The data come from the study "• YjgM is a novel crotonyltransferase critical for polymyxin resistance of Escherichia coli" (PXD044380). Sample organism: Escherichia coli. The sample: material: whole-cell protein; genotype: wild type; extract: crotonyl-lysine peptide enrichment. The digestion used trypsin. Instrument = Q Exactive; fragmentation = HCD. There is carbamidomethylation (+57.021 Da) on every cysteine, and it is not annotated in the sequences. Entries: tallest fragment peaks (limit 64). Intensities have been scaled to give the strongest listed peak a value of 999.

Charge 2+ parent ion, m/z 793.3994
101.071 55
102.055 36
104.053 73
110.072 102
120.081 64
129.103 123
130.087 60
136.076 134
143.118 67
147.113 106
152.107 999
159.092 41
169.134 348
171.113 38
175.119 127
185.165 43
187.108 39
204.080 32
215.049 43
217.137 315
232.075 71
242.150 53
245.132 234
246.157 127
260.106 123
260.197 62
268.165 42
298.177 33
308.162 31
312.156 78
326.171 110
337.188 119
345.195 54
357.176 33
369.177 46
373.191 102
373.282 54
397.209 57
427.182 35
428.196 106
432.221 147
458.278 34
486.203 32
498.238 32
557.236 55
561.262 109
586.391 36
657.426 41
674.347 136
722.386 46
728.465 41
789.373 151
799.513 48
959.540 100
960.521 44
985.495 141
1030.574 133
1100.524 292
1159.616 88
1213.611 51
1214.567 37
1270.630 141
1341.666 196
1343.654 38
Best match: IMAGIDK[Crotonyl]DIEGEAR (high)
Modified residues: crotonylation on K7
Calculated monoisotopic mass: 1584.7818 Da
Precursor mass error: +1.6 ppm
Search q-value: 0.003
Protein's organism: Escherichia coli
Observed mass: 1584.784 Da
Order not shown by the fragments: I1-M2, G11-E12
Annotation:
217.137 a(2)
1100.524 y(9)
245.132 b(2)
1341.666 y(12)
789.373 y(7)
432.221 y(4)
985.495 y(8)
1270.630 y(11)
674.347 y(6)
175.119 y(1)
246.157 y(2)
260.106 int MAG
561.262 y(5)
373.191 b(4)
104.053 M immonium
345.195 a(4)
242.150 int AGI
1213.611 y(10)
102.055 E immonium
427.182 int DK[Crotonyl]D
357.176 int AGID